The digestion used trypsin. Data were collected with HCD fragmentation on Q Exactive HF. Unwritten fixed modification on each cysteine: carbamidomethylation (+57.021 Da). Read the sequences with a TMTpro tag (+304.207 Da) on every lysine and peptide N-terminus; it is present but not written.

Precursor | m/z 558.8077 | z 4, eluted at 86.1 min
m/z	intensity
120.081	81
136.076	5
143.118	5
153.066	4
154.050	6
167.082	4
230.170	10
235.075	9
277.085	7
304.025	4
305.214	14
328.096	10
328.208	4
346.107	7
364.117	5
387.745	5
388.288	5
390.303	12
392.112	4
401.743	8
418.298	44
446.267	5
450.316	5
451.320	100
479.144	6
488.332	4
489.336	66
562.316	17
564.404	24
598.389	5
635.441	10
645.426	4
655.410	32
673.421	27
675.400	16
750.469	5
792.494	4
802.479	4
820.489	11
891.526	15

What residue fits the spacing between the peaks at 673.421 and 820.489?
The gap is 147.068, which matches phenylalanine (F), residue mass 147.068.

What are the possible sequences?
IAPSFAVESM[Oxidation]EDALK - 99%

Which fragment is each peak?
Imm-F 120.081, internal SM[Oxidation] 235.075, internal M[Oxidation]E 277.085, tag ion 305.214, internal ESM[Oxidation]-H2O 346.107, internal ESM[Oxidation] 364.117, a1+ 390.303, internal M[Oxidation]ED 392.112, b1+ 418.298, y1+ 451.320, internal SM[Oxidation]ED 479.144, b2+ 489.336, y2+ 564.404, y3+ 635.441, a4+ 645.426, b4-H2O+ 655.410, b4+ 673.421, y4+ 750.469, a5+ 792.494, b5-H2O+ 802.479, b5+ 820.489, b6+ 891.526

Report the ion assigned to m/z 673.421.
The signal at m/z 673.421 corresponds to b4+, namely the first 4 residues (IAPS), charge 1+.

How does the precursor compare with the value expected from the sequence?
The expected m/z is 558.8074, making the error +0.5 ppm.

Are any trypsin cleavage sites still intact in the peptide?
No site was missed.